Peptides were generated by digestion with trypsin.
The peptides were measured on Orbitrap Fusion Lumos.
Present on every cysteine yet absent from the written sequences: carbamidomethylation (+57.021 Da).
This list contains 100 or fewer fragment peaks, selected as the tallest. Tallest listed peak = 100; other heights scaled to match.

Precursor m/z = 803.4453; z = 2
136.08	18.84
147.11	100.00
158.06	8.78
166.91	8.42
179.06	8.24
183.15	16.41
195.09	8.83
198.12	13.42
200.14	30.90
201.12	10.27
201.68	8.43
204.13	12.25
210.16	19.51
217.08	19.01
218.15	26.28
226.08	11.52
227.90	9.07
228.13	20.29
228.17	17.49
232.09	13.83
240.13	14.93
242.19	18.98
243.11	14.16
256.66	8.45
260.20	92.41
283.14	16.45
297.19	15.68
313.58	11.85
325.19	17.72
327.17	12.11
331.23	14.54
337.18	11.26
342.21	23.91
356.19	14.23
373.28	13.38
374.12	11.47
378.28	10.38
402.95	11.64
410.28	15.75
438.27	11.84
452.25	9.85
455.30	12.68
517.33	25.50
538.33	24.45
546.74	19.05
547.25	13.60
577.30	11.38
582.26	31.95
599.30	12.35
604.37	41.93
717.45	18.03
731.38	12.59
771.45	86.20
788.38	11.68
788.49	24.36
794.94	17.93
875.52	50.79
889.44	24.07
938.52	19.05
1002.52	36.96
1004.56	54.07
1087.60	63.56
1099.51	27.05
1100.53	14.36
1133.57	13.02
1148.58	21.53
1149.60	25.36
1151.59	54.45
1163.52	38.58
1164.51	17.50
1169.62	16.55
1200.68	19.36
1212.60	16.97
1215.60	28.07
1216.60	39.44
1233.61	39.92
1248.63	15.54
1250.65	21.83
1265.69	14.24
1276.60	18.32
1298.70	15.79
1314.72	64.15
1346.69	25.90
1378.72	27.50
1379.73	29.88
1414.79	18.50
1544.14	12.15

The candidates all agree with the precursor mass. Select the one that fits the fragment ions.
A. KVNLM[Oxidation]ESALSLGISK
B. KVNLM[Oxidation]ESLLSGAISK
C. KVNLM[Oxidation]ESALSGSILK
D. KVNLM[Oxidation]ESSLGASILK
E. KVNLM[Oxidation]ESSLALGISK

KVNLM[Oxidation]ESALSGSILK, choice C.

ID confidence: 99%
Fragment annotation: y1 147.11, int NL-CO 200.14, int LS 201.12, b2-H2O 210.16, int ES 217.08, int NL 228.13, b2 228.17, int SGS 232.09, y2-H2O 242.19, y2 260.20, b3-NH3 325.19, b3 342.21, y3 373.28, b4-NH3 438.27, b4 455.30, y5 517.33, b5-CH4SO 538.33, y6 604.37, y7 717.45, parent-CH4SO 2+ 771.45, y8 788.49, parent-NH3 2+ 794.94, y9 875.52, b8 889.44, b9-CH4SO 938.52, b9 1002.52, y10 1004.56, y11-CH4SO 1087.60, y11-H2O 1133.57, y11 1151.59, b12-CH4SO 1169.62, y12-CH4SO 1200.68, b12-H2O 1215.60, b12-H2O 13C 1216.60, b12 1233.61, y13-CH4SO 1314.72, b13 1346.69, y13 1378.72, y13 13C 1379.73